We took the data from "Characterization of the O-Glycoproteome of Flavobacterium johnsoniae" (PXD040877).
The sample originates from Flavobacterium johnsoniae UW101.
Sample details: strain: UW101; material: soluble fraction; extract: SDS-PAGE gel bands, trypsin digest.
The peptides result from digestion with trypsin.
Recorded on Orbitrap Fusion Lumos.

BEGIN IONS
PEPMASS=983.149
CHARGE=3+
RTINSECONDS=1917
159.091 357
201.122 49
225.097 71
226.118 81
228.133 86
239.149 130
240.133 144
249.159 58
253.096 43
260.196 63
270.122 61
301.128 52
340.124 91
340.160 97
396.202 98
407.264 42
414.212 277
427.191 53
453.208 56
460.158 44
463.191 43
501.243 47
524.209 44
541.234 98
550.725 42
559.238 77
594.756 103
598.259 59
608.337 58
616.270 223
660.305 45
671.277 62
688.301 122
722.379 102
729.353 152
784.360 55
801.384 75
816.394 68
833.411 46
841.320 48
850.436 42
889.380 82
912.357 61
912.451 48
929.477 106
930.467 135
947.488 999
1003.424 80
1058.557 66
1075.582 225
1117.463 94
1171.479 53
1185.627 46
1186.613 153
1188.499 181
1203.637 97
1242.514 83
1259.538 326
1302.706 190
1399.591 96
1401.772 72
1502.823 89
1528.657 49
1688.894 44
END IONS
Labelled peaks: 260.196 -> y2, 407.264 -> y3, 608.337 -> y5, 722.379 -> y6, 850.436 -> y7, 947.488 -> y8, 1075.582 -> y9, 1203.637 -> y10, 1302.706 -> y11, 1401.772 -> y12, 1502.823 -> y13, 1688.894 -> y14, 414.212 -> b3, 501.243 -> b4, 616.270 -> b5, 729.353 -> b6, 889.380 -> b7, 1003.424 -> b8, 1117.463 -> b9, 559.238 -> b9(2+), 1188.499 -> b10, 594.756 -> b10(2+), 1259.538 -> b11, 833.411 -> y7-NH3, 929.477 -> y8-H2O, 930.467 -> y8-NH3, 1058.557 -> y9-NH3, 1185.627 -> y10-H2O, 1186.613 -> y10-NH3, 396.202 -> b3-H2O, 598.259 -> b5-H2O, 550.725 -> b9-NH3(2+), 1171.479 -> b10-NH3, 1242.514 -> b11-NH3, 1528.657 -> b13-H2O, 249.159 -> a2, 201.122 -> TV internal, 225.097 -> HS internal, 226.118 -> PQ internal, 228.133 -> VQ internal, 301.128 -> YH internal, 340.124 -> HSD internal, 340.160 -> PQN internal, 427.191 -> PQNS internal, 453.208 -> HSDI internal, 460.158 -> C(cam)NNA internal, 463.191 -> NSNF internal, 541.234 -> PQNSN internal, 688.301 -> PQNSNF internal, 159.091 -> imm(W)
Likeliest peptide: LYHSDIC(cam)NNAAWTVVQKPQNSNFIK
Probability correct: 99%
Molecular formula: C131H199N37O39S
Intensity explained: 86%
Bonds covered: 20 of 24
Protein: Uncharacterized protein (Fjoh_1486, A5FJV6)
Species: Flavobacterium johnsoniae
Stretches of unproven order: L1-H3, S21-N22, I24-K25